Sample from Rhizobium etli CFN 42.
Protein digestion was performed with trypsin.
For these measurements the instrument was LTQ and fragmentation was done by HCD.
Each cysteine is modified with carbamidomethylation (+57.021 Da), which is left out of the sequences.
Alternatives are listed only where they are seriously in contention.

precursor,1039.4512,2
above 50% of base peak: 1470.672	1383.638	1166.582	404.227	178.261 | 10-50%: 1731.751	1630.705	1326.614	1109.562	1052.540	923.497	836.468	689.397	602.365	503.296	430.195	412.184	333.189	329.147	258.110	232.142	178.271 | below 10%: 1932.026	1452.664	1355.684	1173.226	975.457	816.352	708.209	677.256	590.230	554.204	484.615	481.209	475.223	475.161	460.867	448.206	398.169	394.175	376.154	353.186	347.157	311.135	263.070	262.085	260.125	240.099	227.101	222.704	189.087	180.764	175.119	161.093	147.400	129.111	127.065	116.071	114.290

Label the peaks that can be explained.
1166.58: y(12)
404.23: y(4)
1383.64: y(14)
1470.67: y(15)
503.30: y(5)
923.50: y(9)
1326.61: y(13)
1630.71: y(16)
333.19: y(3)
689.40: y(7)
232.14: y(2)
1109.56: y(11)
258.11: b(3)-18
836.47: y(8)
329.15: b(4)-18
430.20: b(5)-18
1052.54: y(10)
602.37: y(6)
1731.75: y(17)
448.21: b(5)
175.12: y(1)
260.13: int. TSA
189.09: b(2)
1452.66: y(15)-18
347.16: b(4)
590.23: b(6)-18
262.09: int. TC
677.26: b(7)-18
161.09: a(2)

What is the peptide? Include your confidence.
STSATCSGCGGESFSVVATGR
Estimated probability: 99%

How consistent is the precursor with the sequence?
Calc. m/z 1039.4493, error +1.8 ppm.